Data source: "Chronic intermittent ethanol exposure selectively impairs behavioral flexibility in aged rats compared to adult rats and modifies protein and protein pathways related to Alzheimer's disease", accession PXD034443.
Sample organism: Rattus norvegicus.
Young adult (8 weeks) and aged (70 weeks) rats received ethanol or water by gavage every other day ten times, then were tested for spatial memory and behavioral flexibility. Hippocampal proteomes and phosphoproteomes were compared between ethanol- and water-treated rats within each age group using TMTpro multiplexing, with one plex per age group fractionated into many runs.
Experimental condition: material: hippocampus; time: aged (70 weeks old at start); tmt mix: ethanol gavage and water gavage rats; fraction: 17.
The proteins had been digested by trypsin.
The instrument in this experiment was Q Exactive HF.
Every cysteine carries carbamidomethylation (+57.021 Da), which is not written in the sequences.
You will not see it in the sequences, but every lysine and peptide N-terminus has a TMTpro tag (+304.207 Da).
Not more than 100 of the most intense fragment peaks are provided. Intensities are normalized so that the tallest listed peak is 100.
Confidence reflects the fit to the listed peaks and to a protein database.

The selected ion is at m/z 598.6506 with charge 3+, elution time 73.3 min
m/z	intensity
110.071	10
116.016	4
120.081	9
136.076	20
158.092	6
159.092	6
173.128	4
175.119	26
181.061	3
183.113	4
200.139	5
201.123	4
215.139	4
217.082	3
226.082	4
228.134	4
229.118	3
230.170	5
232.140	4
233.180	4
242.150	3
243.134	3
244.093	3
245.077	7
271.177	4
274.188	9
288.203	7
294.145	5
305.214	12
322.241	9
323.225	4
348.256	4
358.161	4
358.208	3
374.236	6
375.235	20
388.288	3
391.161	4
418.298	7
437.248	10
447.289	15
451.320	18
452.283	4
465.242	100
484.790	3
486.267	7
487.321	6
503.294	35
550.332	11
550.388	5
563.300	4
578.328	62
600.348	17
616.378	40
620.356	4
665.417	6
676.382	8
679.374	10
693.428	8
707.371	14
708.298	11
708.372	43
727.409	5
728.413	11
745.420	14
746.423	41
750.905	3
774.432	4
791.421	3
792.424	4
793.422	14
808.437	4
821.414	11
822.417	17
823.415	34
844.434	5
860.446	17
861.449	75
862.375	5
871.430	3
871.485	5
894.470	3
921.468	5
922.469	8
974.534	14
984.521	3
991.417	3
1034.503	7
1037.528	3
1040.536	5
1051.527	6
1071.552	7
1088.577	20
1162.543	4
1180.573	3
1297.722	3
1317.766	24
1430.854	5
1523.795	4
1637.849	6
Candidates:
1. CIENLDELQSLR 0.99
PTMs: only the fixed ones
Theoretical neutral mass: 1792.9314 Da
Precursor mass error: -0.8 ppm
Intensity explained: 39%
Bond coverage: 11 of 11
Neutral mass: 1792.930 Da
Ion assignments: 175.119 y1+; 288.203 y2+; 375.235 y3+; 503.294 y4+; 616.378 y5+; 745.420 y6+; 860.446 y7+; 465.242 b1+; 578.328 b2+; 707.371 b3+; 821.414 b4+; 158.092 y1-NH3+; 271.177 y2-NH3+; 358.208 y3-NH3+; 486.267 y4-NH3+; 727.409 y6-H2O+; 437.248 a1+; 550.332 a2+; 679.374 a3+; 793.422 a4+; 358.161 int LDE; 305.214 whole tag